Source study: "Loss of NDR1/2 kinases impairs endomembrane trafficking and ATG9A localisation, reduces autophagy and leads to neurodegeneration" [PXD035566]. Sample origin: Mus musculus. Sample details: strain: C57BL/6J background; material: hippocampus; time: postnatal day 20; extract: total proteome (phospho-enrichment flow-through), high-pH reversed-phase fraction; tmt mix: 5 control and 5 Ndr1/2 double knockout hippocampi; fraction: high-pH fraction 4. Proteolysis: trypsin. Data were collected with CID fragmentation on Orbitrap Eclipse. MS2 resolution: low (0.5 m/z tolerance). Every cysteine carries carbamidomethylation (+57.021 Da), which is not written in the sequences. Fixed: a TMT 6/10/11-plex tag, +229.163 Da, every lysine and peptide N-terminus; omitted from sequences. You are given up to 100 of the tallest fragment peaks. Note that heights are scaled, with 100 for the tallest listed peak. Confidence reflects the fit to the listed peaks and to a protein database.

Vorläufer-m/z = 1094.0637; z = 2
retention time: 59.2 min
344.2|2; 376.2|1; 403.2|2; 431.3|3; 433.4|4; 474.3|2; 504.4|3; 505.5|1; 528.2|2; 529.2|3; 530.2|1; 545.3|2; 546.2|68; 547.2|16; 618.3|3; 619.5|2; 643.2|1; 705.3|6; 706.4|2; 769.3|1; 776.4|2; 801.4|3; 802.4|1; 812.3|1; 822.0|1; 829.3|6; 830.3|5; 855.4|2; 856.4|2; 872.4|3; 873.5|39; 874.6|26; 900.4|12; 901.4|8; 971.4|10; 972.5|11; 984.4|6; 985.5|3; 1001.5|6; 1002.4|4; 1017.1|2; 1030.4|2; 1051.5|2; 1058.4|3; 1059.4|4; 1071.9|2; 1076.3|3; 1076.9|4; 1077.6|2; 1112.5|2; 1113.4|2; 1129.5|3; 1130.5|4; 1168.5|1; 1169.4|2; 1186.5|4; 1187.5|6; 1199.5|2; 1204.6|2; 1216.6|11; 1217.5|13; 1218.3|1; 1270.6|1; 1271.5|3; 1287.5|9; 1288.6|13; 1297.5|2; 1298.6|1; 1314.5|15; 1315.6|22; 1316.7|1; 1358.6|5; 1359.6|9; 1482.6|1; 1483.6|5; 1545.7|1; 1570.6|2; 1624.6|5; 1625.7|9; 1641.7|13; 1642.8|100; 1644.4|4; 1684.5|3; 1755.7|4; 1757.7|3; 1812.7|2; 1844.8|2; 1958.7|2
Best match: NSDPWAASQQPASNAGK
Conf.: 99%
Modifications: only the fixed ones; Intensity explained: 54%; Cleavages seen: 15 of 16; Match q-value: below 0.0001; Species: Mus musculus; Measured neutral mass: 2186.113 Da; Residues whose order the peaks leave open: P4-W5
Peak annotations:
| m/z | ion |
|---|---|
| 546.2 | b3 |
| 873.5 | y7 |
| 874.6 | y7 13C |
| 547.2 | b3 13C |
| 1314.5 | b10 |
| 1641.7 | y14 |
| 900.4 | b6 |
| 1216.6 | y10 |
| 971.4 | b7 |
| 1287.5 | y11 |
| 901.4 | b6 13C |
| 984.4 | y8-NH3 |
| 829.3 | b5 |
| 705.3 | y5 |
| 1001.5 | y8 |
| 1358.6 | y12 |
| 1186.5 | b9 |
| 1002.4 | y8 13C |
| 433.4 | y2 |
| 529.2 | b3-NH3 |
| 985.5 | y8-NH3 13C |
| 1058.4 | b8 |
| 618.3 | y4 |
| 801.4 | a5 |
| 504.4 | y3 |
| 431.3 | b2 |
| 872.4 | a6 |
| 1129.5 | y9 |
| 344.2 | b1 |
| 856.4 | y7-NH3 |
| 706.4 | y5 13C |
| 1169.4 | b9-NH3 |
| 403.2 | a2 |
| 528.2 | b3-H2O |
| 776.4 | y6 |
| 376.2 | y1 |
| 505.5 | y3 13C |
| 1168.5 | b9-H2O |
| 1482.6 | b12 |
| 812.3 | b5-NH3 |
| 530.2 | b3-NH3 13C |